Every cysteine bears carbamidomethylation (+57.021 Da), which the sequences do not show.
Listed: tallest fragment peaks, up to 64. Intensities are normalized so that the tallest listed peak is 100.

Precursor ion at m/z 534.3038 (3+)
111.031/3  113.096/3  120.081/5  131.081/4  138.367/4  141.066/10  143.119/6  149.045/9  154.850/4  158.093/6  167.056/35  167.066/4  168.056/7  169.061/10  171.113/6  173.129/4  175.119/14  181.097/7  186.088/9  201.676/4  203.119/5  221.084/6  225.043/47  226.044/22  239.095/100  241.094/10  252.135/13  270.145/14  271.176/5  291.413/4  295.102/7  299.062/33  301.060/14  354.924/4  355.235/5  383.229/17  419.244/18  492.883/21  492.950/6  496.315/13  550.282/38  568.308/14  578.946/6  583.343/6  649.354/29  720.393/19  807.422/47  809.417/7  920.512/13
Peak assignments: 175.119 -> y1 +R; 419.244 -> y3 +ML; 550.282 -> y4 +M; 649.354 -> y5 +V; 720.393 -> y6 +A; 807.422 -> y7 +S; 920.512 -> y8 +L; 186.088 -> b2 +AN; 568.308 -> b6; 271.176 -> y2-NH3; 169.061 -> b2-NH3; 158.093 -> a2; 252.135 -> int PTA-H2O; 270.145 -> int PTA; 383.229 -> int PTAL; 496.315 -> int PTALL
What it could be:
  ANPTALLLSAVMMLR | high
Calculated monoisotopic mass: 1599.8841 Da | Mass error: +3.4 ppm | Matched intensity: 40% | Bond coverage: 9 of 14 | Stretches of unproven order: A1-N2, P3-L6, M13-L14

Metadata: Peptides were generated by digestion with trypsin. The experiment used HCD for fragmentation.